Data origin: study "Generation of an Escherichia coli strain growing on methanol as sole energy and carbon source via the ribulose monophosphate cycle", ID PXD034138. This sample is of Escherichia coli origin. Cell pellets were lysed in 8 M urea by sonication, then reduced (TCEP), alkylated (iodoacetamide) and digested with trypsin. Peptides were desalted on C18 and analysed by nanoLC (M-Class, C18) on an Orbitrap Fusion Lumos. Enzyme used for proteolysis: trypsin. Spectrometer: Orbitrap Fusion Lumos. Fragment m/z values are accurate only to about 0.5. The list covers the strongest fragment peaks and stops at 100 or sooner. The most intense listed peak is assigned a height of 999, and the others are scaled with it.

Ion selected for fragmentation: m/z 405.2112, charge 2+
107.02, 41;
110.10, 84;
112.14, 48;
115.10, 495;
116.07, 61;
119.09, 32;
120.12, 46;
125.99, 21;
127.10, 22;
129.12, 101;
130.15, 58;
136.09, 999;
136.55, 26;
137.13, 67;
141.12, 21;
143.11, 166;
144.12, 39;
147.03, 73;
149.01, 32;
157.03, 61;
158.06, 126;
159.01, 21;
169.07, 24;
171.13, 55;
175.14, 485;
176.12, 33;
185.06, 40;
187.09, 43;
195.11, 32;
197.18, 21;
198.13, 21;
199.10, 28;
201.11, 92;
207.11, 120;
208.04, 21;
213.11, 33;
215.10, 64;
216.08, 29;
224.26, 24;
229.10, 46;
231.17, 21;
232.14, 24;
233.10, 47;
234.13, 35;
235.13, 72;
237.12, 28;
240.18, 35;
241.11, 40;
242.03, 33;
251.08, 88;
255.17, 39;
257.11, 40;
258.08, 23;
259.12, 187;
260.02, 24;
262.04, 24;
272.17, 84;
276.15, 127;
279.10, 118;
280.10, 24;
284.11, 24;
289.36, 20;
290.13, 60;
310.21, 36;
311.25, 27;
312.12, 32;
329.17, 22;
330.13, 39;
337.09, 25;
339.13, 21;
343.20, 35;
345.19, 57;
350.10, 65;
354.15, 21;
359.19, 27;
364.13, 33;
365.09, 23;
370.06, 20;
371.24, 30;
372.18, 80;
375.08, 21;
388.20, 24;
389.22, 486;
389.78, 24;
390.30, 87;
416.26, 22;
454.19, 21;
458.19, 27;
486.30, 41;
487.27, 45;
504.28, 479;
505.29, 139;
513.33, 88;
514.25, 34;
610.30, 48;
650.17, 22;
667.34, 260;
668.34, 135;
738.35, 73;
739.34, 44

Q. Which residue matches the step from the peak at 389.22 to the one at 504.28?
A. The distance between the peaks is 115.06, which fits the residue mass of aspartate (D), 115.03.

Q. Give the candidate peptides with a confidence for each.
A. AAYDLTR
Conf.: high
Also possible: none in contention

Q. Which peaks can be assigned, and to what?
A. 175.14 (y1); 276.15 (y2); 389.22 (y3); 504.28 (y4); 667.34 (y5); 738.35 (y6); 143.11 (b2); 158.06 (y1-NH3); 259.12 (y2-NH3); 371.24 (y3-H2O); 372.18 (y3-NH3); 486.30 (y4-H2O); 487.27 (y4-NH3); 115.10 (a2); 136.09 (immonium Y); 505.29 (y4 isotope); 668.34 (y5 isotope); 739.34 (y6 isotope)